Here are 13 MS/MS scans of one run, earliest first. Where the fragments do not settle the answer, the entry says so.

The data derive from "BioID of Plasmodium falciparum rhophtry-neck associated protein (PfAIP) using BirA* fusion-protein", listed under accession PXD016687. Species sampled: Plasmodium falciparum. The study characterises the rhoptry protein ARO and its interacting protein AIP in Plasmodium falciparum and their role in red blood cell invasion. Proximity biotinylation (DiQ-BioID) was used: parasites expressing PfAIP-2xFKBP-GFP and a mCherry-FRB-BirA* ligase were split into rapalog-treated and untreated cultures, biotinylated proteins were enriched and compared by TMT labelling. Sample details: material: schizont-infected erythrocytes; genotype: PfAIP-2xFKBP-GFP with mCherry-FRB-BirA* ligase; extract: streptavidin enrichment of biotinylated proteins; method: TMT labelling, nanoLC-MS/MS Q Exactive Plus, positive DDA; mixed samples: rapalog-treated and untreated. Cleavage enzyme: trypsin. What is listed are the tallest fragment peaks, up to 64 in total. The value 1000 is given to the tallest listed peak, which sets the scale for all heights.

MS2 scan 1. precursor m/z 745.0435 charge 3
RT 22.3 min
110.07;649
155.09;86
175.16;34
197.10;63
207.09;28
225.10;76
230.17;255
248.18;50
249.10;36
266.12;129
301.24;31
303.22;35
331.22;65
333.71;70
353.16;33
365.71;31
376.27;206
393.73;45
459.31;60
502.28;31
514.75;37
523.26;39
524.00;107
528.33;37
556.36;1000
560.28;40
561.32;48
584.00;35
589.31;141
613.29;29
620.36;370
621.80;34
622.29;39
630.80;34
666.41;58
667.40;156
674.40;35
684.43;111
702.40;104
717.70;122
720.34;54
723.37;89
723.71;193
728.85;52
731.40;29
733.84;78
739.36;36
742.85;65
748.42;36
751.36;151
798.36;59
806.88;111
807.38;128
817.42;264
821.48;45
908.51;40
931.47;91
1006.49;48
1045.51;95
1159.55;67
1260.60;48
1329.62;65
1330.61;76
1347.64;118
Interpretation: [+229.1629]-TGGGSLDNNNTSHQPM[+15.9949]K[+229.1629] via the M+1 peak
Probability: 99%
Observed mass: 2232.109 Da (M+1 peak)
Labelled peaks: y_1 +K[+229.1629] 376.27, y_3 +PM[+15.9949] 620.36, y_4 +Q 748.42, b_1 +[+229.1629]-T 331.22, b_4 +GGG 502.28, b_5 +S 589.31, b_6 +L 702.40, b_7 +D 817.42, b_8 +N 931.47, b_9 +N 1045.51, b_10 +N 1159.55, b_11 +T 1260.60, b_12 +S 1347.64, b_13(2+) +H 742.85, b_14(2+) +Q 806.88, y_2-CH4SO 459.31, y_3-CH4SO 556.36, y_4-CH4SO 684.43, y_4-NH3 731.40, y_5-CH4SO 821.48, y_6-CH4SO 908.51, b_12-H2O 1329.62, b_12-NH3 1330.61, b_13-H2O(2+) 733.84, b_14-NH3(2+) 798.36, a_1 303.22, a_5 561.32, a_6 674.40, precursor-CH4SO(3+) 723.37, internal SH-CO 197.10, internal SH-H2O 207.09, internal SH 225.10, internal HQ 266.12, internal SHQ 353.16, immonium H 110.07, tag ion 230.17, precursor-CH4SO(3+) isotope 723.71, b_14(2+) isotope 807.38

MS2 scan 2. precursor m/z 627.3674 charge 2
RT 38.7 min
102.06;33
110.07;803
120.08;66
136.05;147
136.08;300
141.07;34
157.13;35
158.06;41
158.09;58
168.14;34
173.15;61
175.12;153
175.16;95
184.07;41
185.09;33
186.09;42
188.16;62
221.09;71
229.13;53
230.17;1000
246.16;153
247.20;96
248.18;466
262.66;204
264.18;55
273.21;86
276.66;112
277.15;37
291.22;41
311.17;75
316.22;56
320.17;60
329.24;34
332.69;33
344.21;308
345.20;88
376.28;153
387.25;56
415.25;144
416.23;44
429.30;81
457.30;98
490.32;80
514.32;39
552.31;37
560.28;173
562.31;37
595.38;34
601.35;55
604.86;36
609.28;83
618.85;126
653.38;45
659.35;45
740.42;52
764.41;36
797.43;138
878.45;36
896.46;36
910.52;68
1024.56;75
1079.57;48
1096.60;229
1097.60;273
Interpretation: [+229.1629]-NIGSYNK[+229.1629]
Probability: 99%
Mass error: +1.7 ppm
Observed mass: 1252.720 Da
Labelled peaks: y_1 +K[+229.1629] 376.28, y_2 +N 490.32, y_3 +Y 653.38, y_4 +S 740.42, y_5 +G 797.43, y_6 +I 910.52, b_1 +[+229.1629]-N 344.21, b_2 +I 457.30, b_3 +G 514.32, b_4 +S 601.35, b_5 +Y 764.41, b_6 +N 878.45, a_1 316.22, a_2 429.30, precursor-NH3(2+) 618.85, immonium Y 136.08, tag ion 230.17

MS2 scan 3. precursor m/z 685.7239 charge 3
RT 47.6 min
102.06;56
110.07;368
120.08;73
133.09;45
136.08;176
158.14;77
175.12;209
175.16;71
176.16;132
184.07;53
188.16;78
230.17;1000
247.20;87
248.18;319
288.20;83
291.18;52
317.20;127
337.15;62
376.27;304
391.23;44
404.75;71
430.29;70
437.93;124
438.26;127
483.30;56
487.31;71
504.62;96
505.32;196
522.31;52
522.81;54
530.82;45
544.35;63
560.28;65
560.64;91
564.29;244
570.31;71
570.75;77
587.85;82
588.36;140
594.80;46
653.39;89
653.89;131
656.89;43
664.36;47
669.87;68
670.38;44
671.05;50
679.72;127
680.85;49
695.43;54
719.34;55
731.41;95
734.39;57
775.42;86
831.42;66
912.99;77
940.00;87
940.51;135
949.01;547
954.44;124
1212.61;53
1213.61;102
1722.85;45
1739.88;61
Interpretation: [+229.1629]-SLGNNTFK[+229.1629]NDEK[+229.1629] via the M+1 peak
Probability: 99%
Observed mass: 2054.150 Da (M+1 peak)
Labelled peaks: y_1 +K[+229.1629] 376.27, y_2 +E 505.32, y_4 +ND 734.39, y_7(2+) +TFK[+229.1629] 670.38, b_1 +[+229.1629]-S 317.20, b_2 +L 430.29, b_3 +G 487.31, b_10(2+) 775.42, precursor-NH3(3+) 679.72, immonium E 102.06, immonium F 120.08, tag ion 230.17

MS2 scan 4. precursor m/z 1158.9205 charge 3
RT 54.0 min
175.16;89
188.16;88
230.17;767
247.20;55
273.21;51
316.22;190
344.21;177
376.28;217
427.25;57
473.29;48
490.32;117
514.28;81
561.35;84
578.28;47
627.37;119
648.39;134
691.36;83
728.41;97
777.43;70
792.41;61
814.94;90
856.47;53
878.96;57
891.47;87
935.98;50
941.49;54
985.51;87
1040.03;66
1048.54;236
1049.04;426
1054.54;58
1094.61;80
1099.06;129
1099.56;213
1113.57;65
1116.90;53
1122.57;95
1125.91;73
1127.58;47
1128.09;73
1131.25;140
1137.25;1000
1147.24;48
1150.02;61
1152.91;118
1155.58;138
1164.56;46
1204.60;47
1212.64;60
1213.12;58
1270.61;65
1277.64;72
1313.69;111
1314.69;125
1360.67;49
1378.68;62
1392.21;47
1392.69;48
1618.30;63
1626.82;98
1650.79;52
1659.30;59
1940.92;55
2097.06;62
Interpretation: [+229.1629]-NM[+15.9949]SLTQEN[+0.9840]ITPQNEK[+229.1629]DTYNESANK[+229.1629] via the M+1 peak
Probability: 70%
Competing matches: [+229.1629]-NM[+15.9949]SLTQ[+0.9840]ENITPQNEK[+229.1629]DTYNESANK[+229.1629] via the M+1 peak (confidence 10%)
Observed mass: 3473.740 Da (M+1 peak)
Labelled peaks, assuming the first: y_1 +K[+229.1629] 376.28, y_2 +N 490.32, y_3 +A 561.35, y_4 +S 648.39, y_5 +E 777.43, y_6 +N 891.47, y_7 +Y 1054.54, y_8 +T 1155.58, y_9 +D 1270.61, y_11(2+) +EK[+229.1629] 878.96, y_12(2+) +N 935.98, y_14(2+) +PQ 1048.54, y_15(2+) +T 1099.06, y_17(2+) +N[+0.9840]I 1213.12, b_1 +[+229.1629]-N 344.21, b_3 +M[+15.9949]S 578.28, b_4 +L 691.36, b_5 +T 792.41, y_2-NH3 473.29, y_14-NH3(2+) 1040.03, y_17-NH3(2+) 1204.60, b_2-CH4SO 427.25, b_3-CH4SO 514.28, b_4-CH4SO 627.37, b_5-CH4SO 728.41, b_6-CH4SO 856.47, b_7-CH4SO 985.51, b_10-H2O 1360.67, a_1 316.22, precursor-CH4SO(3+) 1137.25, precursor-NH3(3+) 1152.91, internal PQNEK[+229.1629]D 941.49, tag ion 230.17, y_14(2+) isotope 1049.04, y_15(2+) isotope 1099.56

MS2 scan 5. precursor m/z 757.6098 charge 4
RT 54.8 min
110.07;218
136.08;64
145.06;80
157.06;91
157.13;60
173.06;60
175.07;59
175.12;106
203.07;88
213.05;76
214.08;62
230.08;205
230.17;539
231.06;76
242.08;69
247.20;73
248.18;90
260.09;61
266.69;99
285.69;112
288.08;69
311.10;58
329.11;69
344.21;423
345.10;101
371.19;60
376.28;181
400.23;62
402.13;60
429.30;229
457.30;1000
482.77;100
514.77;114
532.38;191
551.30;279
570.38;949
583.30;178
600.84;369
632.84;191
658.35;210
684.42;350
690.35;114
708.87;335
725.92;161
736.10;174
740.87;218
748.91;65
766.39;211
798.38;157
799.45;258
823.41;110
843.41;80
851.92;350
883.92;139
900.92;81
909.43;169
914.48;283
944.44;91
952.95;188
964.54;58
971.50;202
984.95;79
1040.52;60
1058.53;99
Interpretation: [+229.1629]-NILNDDGSSDGNDTDVHSM[+15.9949]FDRK[+229.1629] via the M+1 peak
Probability: 99%
Observed mass: 3026.410 Da (M+1 peak)
Labelled peaks: y_1 +K[+229.1629] 376.28, y_2 +R 532.38, y_2(2+) 266.69, y_6(2+) 514.77, y_7(2+) +H 583.30, y_8(2+) +V 632.84, y_9(2+) +D 690.35, y_10(2+) +T 740.87, y_11(2+) +D 798.38, y_13(2+) +GN 883.92, y_15(2+) +SD 984.95, b_1 +[+229.1629]-N 344.21, b_2 +I 457.30, b_3 +L 570.38, b_4 +N 684.42, b_5 +D 799.45, b_6 +D 914.48, b_7 +G 971.50, b_8 +S 1058.53, y_6-CH4SO 964.54, y_6-CH4SO(2+) 482.77, y_7-CH4SO(2+) 551.30, y_8-CH4SO(2+) 600.84, y_9-CH4SO(2+) 658.35, y_10-CH4SO(2+) 708.87, y_11-CH4SO(2+) 766.39, y_13-CH4SO(2+) 851.92, y_15-CH4SO(2+) 952.95, b_8-H2O 1040.52, a_2 429.30, internal GS 145.06, internal SS-H2O 157.06, internal DG 173.06, internal SS 175.07, internal SD 203.07, internal ND 230.08, internal DD 231.06, internal DGS-H2O 242.08, internal DGS 260.09, internal DDG 288.08, internal NDD 345.10, internal NDDG 402.13, immonium H 110.07, tag ion 230.17

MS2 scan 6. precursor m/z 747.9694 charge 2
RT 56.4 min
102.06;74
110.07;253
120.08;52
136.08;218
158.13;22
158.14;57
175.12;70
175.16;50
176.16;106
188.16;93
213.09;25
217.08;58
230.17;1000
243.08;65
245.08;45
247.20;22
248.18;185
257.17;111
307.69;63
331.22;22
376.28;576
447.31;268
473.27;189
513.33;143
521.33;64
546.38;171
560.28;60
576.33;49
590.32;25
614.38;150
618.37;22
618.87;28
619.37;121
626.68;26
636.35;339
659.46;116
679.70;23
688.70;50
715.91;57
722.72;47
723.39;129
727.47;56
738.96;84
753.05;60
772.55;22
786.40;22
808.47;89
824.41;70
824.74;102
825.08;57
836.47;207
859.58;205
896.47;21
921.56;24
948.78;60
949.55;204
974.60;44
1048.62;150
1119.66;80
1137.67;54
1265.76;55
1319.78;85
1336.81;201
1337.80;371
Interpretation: K[+229.1629]YDSIIVAK[+229.1629]
Probability: 85%
Competing matches: [+229.1629]-KYDSIIVAK[+229.1629] (confidence 10%)
The peaks do not settle the modification site.
Mass error: +1.3 ppm
Observed mass: 1493.924 Da
Labelled peaks, assuming the first: y_1 +K[+229.1629] 376.28, y_2 +A 447.31, y_3 +V 546.38, y_4 +I 659.46, y_5 +I 772.55, y_6 +S 859.58, y_7 +D 974.60, y_8 +Y 1137.67, b_2 +K[+229.1629]Y 521.33, b_3 +D 636.35, b_4 +S 723.39, b_5 +I 836.47, b_6 +I 949.55, b_7 +V 1048.62, b_8 +A 1119.66, a_5 808.47, a_6 921.56, precursor-H2O(2+) 738.96, immonium Y 136.08, tag ion 230.17

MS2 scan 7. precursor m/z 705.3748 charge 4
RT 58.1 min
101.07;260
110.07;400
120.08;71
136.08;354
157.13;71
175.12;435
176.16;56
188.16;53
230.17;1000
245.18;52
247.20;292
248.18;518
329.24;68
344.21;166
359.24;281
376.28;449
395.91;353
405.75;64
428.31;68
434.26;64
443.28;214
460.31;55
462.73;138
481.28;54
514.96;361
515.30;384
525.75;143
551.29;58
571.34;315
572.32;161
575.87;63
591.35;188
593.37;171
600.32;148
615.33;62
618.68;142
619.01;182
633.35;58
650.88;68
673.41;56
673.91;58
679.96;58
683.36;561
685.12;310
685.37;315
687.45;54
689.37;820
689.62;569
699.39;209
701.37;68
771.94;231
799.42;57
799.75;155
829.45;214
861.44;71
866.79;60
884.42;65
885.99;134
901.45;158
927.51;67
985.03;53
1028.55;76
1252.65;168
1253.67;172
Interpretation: [+229.1629]-NVQQSN[+0.9840]M[+15.9949]LDLEDTK[+229.1629]RPDALR
Probability: 80%
Competing matches: [+229.1629]-NVQ[+0.9840]QSNM[+15.9949]LDLEDTK[+229.1629]RPDALR (confidence 5%)
Observed mass: 2817.470 Da
Labelled peaks, assuming the first: y_1 +R 175.12, y_3 +AL 359.24, y_8(2+) 593.37, y_8(3+) 395.91, y_9(2+) +D 650.88, y_9(3+) 434.26, y_11(2+) +LE 771.94, y_11(3+) 514.96, y_12(2+) +D 829.45, y_13(2+) +L 885.99, b_1 +[+229.1629]-N 344.21, b_2 +V 443.28, b_3 +Q 571.34, b_4 +Q 699.39, b_6 +SN[+0.9840] 901.45, b_6-NH3 884.42, precursor-CH4SO(4+) 689.37, immonium Q 101.07, tag ion 230.17, y_11(3+) isotope 515.30, precursor-CH4SO(4+) isotope 689.62

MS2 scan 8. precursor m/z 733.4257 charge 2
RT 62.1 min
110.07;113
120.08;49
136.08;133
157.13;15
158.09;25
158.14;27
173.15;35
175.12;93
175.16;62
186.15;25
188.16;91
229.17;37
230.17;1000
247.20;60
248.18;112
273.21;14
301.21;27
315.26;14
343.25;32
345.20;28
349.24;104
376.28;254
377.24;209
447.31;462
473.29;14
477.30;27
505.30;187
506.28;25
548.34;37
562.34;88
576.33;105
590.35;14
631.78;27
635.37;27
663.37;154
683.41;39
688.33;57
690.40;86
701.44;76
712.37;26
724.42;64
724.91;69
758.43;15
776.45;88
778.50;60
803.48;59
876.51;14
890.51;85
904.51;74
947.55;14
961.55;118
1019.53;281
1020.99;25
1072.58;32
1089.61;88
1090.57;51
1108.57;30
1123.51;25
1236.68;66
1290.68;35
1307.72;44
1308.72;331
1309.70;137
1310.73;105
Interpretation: [+229.1629]-FQASLQN[+0.9840]AK[+229.1629]
Probability: 99%
Mass error: +1.8 ppm
Observed mass: 1464.837 Da
Labelled peaks: y_1 +K[+229.1629] 376.28, y_2 +A 447.31, y_3 +N[+0.9840] 562.34, y_4 +Q 690.40, y_5 +L 803.48, y_6 +S 890.51, y_7 +A 961.55, y_8 +Q 1089.61, b_1 +[+229.1629]-F 377.24, b_2 +Q 505.30, b_3 +A 576.33, b_4 +S 663.37, b_5 +L 776.45, b_6 +Q 904.51, b_7 +N[+0.9840] 1019.53, b_8 +A 1090.57, a_1 349.24, a_2 477.30, a_3 548.34, a_4 635.37, a_6 876.51, precursor-H2O(2+) 724.42, precursor-NH3(2+) 724.91, immonium F 120.08, tag ion 230.17

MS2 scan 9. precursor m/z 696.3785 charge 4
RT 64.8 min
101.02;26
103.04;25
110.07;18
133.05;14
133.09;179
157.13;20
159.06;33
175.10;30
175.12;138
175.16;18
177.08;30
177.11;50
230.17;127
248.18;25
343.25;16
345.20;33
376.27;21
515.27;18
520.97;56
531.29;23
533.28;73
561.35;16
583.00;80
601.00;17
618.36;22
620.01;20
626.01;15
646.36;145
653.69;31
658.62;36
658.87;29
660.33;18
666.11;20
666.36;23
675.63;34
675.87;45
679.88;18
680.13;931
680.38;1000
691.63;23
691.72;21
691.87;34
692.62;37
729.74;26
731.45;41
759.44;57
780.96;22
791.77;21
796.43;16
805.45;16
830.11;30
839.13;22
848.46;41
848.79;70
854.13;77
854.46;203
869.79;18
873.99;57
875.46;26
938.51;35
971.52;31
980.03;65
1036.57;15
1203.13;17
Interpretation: [+229.1629]-DSTLIM[+15.9949]EGEGK[+229.1629]K[+229.1629]EEINER via the M+1 peak
Probability: 99%
Observed mass: 2781.485 Da (M+1 peak)
Labelled peaks: y_1 +R 175.12, y_4 +INE 531.29, y_5 +E 660.33, y_9(2+) 780.96, y_9(3+) 520.97, y_11(2+) +GE 873.99, y_11(3+) 583.00, y_12(2+) +E 938.51, y_12(3+) 626.01, b_1 +[+229.1629]-D 345.20, b_3 +ST 533.28, b_4 +L 646.36, b_5 +I 759.44, b_17(3+) 869.79, b_3-H2O 515.27, b_7-CH4SO 971.52, a_4 618.36, a_5 731.45, precursor-CH4SO(4+) 680.13, precursor-H2O(4+) 691.63, precursor-NH3(4+) 691.87, tag ion 230.17, precursor-CH4SO(4+) isotope 680.38

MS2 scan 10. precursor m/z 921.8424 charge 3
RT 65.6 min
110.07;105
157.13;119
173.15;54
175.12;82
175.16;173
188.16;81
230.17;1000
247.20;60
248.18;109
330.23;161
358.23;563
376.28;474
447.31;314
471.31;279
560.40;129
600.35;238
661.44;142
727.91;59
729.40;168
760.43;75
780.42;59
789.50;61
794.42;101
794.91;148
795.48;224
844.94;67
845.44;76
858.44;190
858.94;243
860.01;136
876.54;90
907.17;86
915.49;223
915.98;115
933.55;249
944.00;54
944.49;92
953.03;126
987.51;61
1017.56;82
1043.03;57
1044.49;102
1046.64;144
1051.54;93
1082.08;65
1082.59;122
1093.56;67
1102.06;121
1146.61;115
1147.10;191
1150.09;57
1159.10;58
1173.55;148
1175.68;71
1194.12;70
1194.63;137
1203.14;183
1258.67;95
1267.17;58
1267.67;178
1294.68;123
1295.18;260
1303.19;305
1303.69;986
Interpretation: [+229.1629]-QIEEEGEEGK[+229.1629]ELGSQTIAK[+229.1629] via the M+1 peak
Probability: 99%
Observed mass: 2762.505 Da (M+1 peak)
Labelled peaks: y_1 +K[+229.1629] 376.28, y_2 +A 447.31, y_3 +I 560.40, y_4 +T 661.44, y_5 +Q 789.50, y_6 +S 876.54, y_7 +G 933.55, y_8 +L 1046.64, y_9 +E 1175.68, y_11(2+) +GK[+229.1629] 795.48, y_12(2+) +E 860.01, y_14(2+) +GE 953.03, y_15(2+) +E 1017.56, y_16(2+) +E 1082.08, y_17(2+) +E 1146.61, y_18(2+) +I 1203.14, b_1 +[+229.1629]-Q 358.23, b_2 +I 471.31, b_3 +E 600.35, b_4 +E 729.40, b_5 +E 858.44, b_7 +GE 1044.49, b_8 +E 1173.55, b_10(2+) +GK[+229.1629] 794.42, b_11(2+) +E 858.94, b_13(2+) +LG 944.00, b_14(2+) +S 987.51, b_15(2+) +Q 1051.54, b_16(2+) +T 1102.06, b_18(2+) +IA 1194.12, y_18-NH3(2+) 1194.63, b_15-NH3(2+) 1043.03, b_17-NH3(2+) 1150.09, a_1 330.23, tag ion 230.17, b_10(2+) isotope 794.91, b_13(2+) isotope 944.49, y_16(2+) isotope 1082.59

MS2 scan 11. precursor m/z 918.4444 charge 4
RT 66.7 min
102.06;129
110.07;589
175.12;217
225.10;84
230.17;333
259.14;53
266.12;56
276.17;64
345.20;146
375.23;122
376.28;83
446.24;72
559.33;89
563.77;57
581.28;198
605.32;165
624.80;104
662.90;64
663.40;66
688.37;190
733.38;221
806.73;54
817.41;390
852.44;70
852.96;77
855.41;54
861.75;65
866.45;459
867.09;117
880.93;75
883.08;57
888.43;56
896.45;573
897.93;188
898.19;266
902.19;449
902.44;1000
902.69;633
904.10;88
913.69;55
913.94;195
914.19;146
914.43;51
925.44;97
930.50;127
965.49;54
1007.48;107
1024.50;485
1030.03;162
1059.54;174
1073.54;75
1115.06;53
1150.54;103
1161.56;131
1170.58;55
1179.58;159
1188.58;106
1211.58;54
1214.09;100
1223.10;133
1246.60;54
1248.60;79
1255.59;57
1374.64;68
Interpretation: [+229.1629]-DTLEEIEEGEK[+229.1629]PTESM[+15.9949]ESHQYQTEVTR via the M+1 peak
Probability: 99%
Observed mass: 3669.748 Da (M+1 peak)
Labelled peaks: y_1 +R 175.12, y_2 +T 276.17, y_3 +V 375.23, y_5 +TE 605.32, y_6 +Q 733.38, y_7 +Y 896.45, y_8 +Q 1024.50, y_9 +H 1161.56, y_9(2+) 581.28, y_10 +S 1248.60, y_10(2+) 624.80, b_1 +[+229.1629]-D 345.20, b_2 +T 446.24, b_3 +L 559.33, b_4 +E 688.37, b_5 +E 817.41, b_6 +I 930.50, b_7 +E 1059.54, b_8 +E 1188.58, b_10 +GE 1374.64, b_11(2+) +K[+229.1629] 866.45, b_14(2+) +PTE 1030.03, b_15(2+) +S 1073.54, b_17(2+) +M[+15.9949]E 1211.58, b_20(3+) +SHQ 925.44, y_2-NH3 259.14, y_8-NH3 1007.48, b_8-H2O 1170.58, precursor-CH4SO(4+) 902.19, precursor-H2O(4+) 913.69, precursor-NH3(4+) 913.94, internal SH 225.10, internal HQ 266.12, immonium E 102.06, immonium H 110.07, tag ion 230.17, precursor-CH4SO(4+) isotope 902.44, precursor-CH4SO(4+) 2nd isotope 902.69, precursor-NH3(4+) isotope 914.19

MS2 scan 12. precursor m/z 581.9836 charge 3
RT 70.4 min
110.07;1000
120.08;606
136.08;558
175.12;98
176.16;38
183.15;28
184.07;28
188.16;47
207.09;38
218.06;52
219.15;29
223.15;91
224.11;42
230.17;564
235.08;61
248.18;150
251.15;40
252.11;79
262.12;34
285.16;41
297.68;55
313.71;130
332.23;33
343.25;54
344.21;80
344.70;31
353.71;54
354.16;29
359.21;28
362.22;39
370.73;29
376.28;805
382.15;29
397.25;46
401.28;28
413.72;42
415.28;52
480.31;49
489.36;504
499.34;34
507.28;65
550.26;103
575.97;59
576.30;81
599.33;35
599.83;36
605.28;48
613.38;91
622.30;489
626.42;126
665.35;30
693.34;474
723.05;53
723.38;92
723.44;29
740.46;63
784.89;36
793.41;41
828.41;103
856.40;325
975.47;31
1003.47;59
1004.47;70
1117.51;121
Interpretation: [+229.1629]-NYDAYFNHIK[+229.1629] via the M+1 peak
Probability: 99%
Observed mass: 1742.929 Da (M+1 peak)
Labelled peaks: y_1 +K[+229.1629] 376.28, y_2 +I 489.36, y_3 +H 626.42, y_3(2+) 313.71, y_4 +N 740.46, y_4(2+) 370.73, b_1 +[+229.1629]-N 344.21, b_2 +Y 507.28, b_3 +D 622.30, b_4 +A 693.34, b_5 +Y 856.40, b_6 +F 1003.47, b_7 +N 1117.51, y_4-NH3 723.44, y_4-NH3(2+) 362.22, b_3-NH3 605.28, a_4 665.35, a_5 828.41, a_6 975.47, precursor-NH3(3+) 575.97, internal HI-CO 223.15, internal NH-CO 224.11, internal HI 251.15, internal NH 252.11, internal FN 262.12, immonium H 110.07, immonium F 120.08, immonium Y 136.08, tag ion 230.17, precursor-NH3(3+) isotope 576.30, b_6 isotope 1004.47

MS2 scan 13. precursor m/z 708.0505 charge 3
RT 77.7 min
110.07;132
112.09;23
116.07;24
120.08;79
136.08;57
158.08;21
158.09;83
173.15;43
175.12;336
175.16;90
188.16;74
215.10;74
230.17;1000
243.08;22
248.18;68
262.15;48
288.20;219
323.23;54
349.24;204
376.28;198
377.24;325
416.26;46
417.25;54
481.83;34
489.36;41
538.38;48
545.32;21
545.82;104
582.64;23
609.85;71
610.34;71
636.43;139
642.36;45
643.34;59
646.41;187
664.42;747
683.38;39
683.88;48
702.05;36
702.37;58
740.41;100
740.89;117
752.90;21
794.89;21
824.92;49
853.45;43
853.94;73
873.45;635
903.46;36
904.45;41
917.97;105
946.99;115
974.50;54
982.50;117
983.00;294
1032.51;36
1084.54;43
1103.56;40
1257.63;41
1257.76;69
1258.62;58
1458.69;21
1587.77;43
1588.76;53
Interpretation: [+229.1629]-FPGSK[+229.1629]N[+0.9840]EFNPEQLR
Probability: 85%
Competing matches: [+229.1629]-FPGSK[+229.1629]NEFNPEQ[+0.9840]LR (confidence 10%)
The peaks do not settle the modification site.
Mass error: +1.7 ppm
Observed mass: 2121.130 Da
Labelled peaks, assuming the first: y_1 +R 175.12, y_2 +L 288.20, y_3 +Q 416.26, y_5 +PE 642.36, y_7 +FN 903.46, y_8 +E 1032.51, y_10(2+) +K[+229.1629]N[+0.9840] 752.90, y_13(2+) +PGS 873.45, y_13(3+) 582.64, b_1 +[+229.1629]-F 377.24, b_6(2+) 545.82, b_7(2+) +E 610.34, b_8(2+) +F 683.88, b_9(2+) +N 740.89, b_11(2+) +PE 853.94, b_12(2+) +Q 917.97, y_1-NH3 158.09, a_1 349.24, precursor-H2O(3+) 702.05, precursor-NH3(3+) 702.37, immonium R-NH3 112.09, immonium F 120.08, tag ion 230.17